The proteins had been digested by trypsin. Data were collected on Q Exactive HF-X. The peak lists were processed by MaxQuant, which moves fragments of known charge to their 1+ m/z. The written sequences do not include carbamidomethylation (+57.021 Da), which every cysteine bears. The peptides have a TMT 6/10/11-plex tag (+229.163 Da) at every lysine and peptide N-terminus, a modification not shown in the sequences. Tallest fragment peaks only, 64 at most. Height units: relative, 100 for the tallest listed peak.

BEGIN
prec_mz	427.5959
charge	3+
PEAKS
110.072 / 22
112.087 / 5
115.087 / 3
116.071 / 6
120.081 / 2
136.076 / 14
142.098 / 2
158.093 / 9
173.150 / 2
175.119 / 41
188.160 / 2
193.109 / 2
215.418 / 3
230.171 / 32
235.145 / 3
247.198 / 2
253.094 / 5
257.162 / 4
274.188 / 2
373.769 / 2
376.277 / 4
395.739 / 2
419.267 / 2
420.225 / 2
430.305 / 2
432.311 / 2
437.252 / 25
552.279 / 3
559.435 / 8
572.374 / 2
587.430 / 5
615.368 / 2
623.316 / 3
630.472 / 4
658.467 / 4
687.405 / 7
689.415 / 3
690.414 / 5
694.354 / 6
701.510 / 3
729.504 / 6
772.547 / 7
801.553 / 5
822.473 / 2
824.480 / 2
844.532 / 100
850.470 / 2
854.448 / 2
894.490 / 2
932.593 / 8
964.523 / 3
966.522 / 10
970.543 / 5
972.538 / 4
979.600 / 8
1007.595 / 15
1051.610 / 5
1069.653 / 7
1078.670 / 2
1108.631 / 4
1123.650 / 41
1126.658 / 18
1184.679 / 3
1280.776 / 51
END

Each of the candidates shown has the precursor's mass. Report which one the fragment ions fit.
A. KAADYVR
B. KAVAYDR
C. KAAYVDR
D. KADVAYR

KAADYVR, labeled A.

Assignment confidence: confident, 99%
Peak identities: 112.09 immonium R-NH3; 136.08 immonium Y; 158.09 y1-NH3+; 175.12 y1+; 230.17 whole tag; 257.16 y2-NH3+; 274.19 y2+; 420.23 y3-NH3+; 437.25 y3+; 552.28 y4+; 559.44 a1+; 587.43 b1+; 623.32 y5+; 630.47 a2+; 658.47 b2+; 694.35 y6+; 701.51 a3+; 729.50 b3+; 844.53 b4+; 979.60 a5+; 1007.60 b5+; 1280.78 parent+